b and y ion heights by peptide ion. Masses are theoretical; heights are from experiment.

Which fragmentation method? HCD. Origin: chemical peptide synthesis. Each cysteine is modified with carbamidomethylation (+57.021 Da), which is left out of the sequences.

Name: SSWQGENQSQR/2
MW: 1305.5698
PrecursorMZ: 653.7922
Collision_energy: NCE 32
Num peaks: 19
175.071 3 b2
175.119 7 y1
303.178 4 y2
361.151 4 b3
390.210 13 y3
409.691 1 y7 2+
473.720 3 y8 2+
489.209 2 b4
518.268 7 y4
546.231 1 b5
566.760 3 y9 2+
632.311 20 y5
675.273 1 b6
761.354 11 y6
789.316 1 b7
818.375 100 y7
917.375 1 b8
946.434 36 y8
1132.513 4 y9

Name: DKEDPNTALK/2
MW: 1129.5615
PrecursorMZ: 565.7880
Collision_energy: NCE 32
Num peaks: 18
147.113 32 y1
244.129 30 b2
260.197 18 y2
322.192 1 y6 2+
331.234 10 y3
373.172 23 b3
400.675 6 b7 2+
432.282 7 y4
488.199 29 b4
508.275 26 y9 2+
546.325 3 y5
643.377 100 y6
699.294 2 b6
758.404 38 y7
800.342 3 b7
871.379 10 b8
887.447 74 y8
984.463 7 b9

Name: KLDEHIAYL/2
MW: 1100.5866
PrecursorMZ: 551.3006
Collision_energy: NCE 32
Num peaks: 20
132.102 11 y1
242.186 2 b2
295.165 54 y2
312.161 23 b5 2+
357.213 4 b3
366.202 2 y3
368.703 39 b6 2+
404.222 60 b7 2+
479.286 1 y4
485.753 10 b8 2+
486.256 10 b4
487.253 1 y8 2+
616.345 2 y5
623.315 100 b5
736.399 25 b6
745.388 1 y6
807.436 50 b7
860.415 4 y7
970.499 7 b8
973.499 3 y8

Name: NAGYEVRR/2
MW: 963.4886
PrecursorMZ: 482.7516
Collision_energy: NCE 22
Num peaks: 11
175.119 100 y1
186.087 87 b2
243.109 21 b3
390.212 57 y6 2+
406.172 20 b4
425.730 40 y7 2+
430.288 72 y3
535.215 36 b5
559.331 37 y4
779.416 43 y6
790.384 99 b7

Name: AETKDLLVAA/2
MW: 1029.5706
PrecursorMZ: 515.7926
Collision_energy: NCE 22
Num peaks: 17
161.092 67 y2
201.087 9 b2
260.160 9 y3
302.135 1 b3
373.245 1 y4
386.216 6 b7 2+
430.230 1 b4
435.750 33 b8 2+
471.269 26 b9 2+
480.274 1 y9 2+
545.257 1 b5
658.341 6 b6
729.451 1 y7
771.425 49 b7
830.498 11 y8
870.493 100 b8
941.530 5 b9

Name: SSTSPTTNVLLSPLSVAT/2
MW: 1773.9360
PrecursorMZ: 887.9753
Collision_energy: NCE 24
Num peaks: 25
120.066 3 y1
175.071 2 b2
191.103 18 y2
276.119 2 b3
290.171 5 y3
363.151 15 b4
377.203 9 y4
561.251 5 b6
587.340 67 y6
662.299 9 b7
674.372 100 y7
776.342 8 b8
787.456 12 y8
875.411 47 b9
900.540 24 y9
988.495 28 b10
999.608 1 y10
1101.579 78 b11
1113.651 2 y11
1188.611 60 b12
1285.663 2 b13
1398.747 10 b14
1412.800 6 y14
1485.780 9 b15
1584.848 4 b16

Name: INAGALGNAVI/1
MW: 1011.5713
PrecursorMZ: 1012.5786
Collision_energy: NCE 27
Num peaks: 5
356.193 24 b4
427.230 38 b5
540.314 12 b6
782.416 100 b9
881.484 41 b10

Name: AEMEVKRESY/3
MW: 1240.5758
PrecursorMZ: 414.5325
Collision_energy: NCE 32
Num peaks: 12
182.081 87 y1
201.087 29 b2
269.113 10 y2
341.680 12 y5 2+
391.214 40 y6 2+
455.735 16 y7 2+
521.255 64 y8 2+
554.257 42 y4
585.777 15 y9 2+
682.352 98 y5
781.420 100 y6
910.463 71 y7

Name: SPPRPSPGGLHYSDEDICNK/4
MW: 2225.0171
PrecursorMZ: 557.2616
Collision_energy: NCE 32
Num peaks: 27
147.113 5 y1
185.092 16 b2
261.156 6 y2
421.186 12 y3
438.246 4 b4
534.270 9 y4
535.572 2 y14 3+
542.288 2 b11 2+
572.235 1 y9 2+
622.331 3 b6
623.820 1 b12 2+
640.764 8 y10 2+
648.967 1 y17 3+
649.297 6 y5
681.318 100 y18 3+
713.669 6 y19 3+
724.849 1 b14 2+
754.328 2 y13 2+
789.371 1 b15 2+
802.854 5 y14 2+
846.884 6 b16 2+
893.367 5 y7
894.896 3 y16 2+
946.510 2 b10
980.399 14 y8
1143.462 11 y9
1280.521 1 y10

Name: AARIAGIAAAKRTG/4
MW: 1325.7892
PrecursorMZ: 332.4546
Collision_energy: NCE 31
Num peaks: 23
143.081 17 b2
150.095 5 b3 2+
231.145 3 y4 2+
266.664 25 y5 2+
299.183 44 b3
302.182 48 y6 2+
327.208 4 b7 2+
333.188 37 y3
337.701 66 y7 2+
394.243 6 y8 2+
395.579 8 y12 3+
398.245 11 b9 2+
412.267 17 b4
419.258 25 y13 3+
422.754 16 y9 2+
458.272 4 y10 2+
461.283 47 y4
532.320 96 y5
540.325 20 b6
603.357 100 y6
653.409 28 b7
674.394 90 y7
724.446 7 b8

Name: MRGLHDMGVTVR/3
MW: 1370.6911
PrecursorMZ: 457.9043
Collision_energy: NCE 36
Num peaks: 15
173.089 6 b3 2+
175.119 49 y1
274.187 9 y2
298.160 33 b5 2+
345.170 10 b3
355.674 62 b6 2+
375.235 16 y3
449.705 4 b8 2+
458.254 100 b4
474.303 5 y4
531.325 52 y5
595.313 12 b5
662.365 33 y6
710.340 5 b6
777.392 21 y7